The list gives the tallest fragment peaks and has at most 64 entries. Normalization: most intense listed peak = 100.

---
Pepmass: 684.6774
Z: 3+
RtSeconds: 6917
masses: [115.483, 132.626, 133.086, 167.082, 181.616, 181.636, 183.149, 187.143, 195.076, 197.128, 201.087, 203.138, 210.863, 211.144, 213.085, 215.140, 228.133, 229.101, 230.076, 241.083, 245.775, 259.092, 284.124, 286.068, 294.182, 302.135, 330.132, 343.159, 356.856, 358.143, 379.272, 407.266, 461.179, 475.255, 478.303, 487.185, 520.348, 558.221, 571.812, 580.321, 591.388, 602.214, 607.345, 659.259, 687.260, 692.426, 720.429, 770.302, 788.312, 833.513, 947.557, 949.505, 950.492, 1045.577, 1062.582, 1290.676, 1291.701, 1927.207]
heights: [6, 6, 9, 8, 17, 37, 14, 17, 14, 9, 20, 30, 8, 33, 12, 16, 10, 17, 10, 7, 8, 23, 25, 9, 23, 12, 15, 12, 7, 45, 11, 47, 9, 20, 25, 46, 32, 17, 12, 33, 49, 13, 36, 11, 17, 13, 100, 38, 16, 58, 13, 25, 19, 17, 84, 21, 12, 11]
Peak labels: 203.14 y2, 211.14 b2, 407.27 b4, 520.35 b5, 591.39 b6, 720.43 b7, 833.51 b8, 947.56 b9, 1062.58 b10, 1290.68 b12, 183.15 a2, 379.27 a4, 284.12 int(AET-H2O), 294.18 int(PPV), 302.14 int(AET), 330.13 int(EEA), 343.16 int(LND), 358.14 int(PME), 478.30 int(PPVLA), 487.19 int(PMEE), 558.22 int(PMEEA), 607.35 int(PPVLAE)
Best candidate: IPPVLAELNDPMEEAETIA (0.99)
Calculated mass: 2051.0133 Da
Order not fixed by the main ion series: I1-P2, P3-V4, P11-M12, E13-T17, I18-A19

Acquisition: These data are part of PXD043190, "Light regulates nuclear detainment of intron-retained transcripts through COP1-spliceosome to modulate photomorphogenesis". The sample was obtained from Arabidopsis thaliana. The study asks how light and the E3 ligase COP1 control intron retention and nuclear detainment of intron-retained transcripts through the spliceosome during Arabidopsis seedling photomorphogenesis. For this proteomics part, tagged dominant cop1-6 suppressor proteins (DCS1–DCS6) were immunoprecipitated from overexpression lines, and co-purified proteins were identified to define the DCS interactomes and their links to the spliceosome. Recorded for this sample: genotype: DCS2 overexpression (YFP tag); treatment: immunoprecipitation bait DCS2 (YFP tag). The enzyme used for digestion was trypsin. Instrument: Orbitrap Fusion; fragmentation: HCD.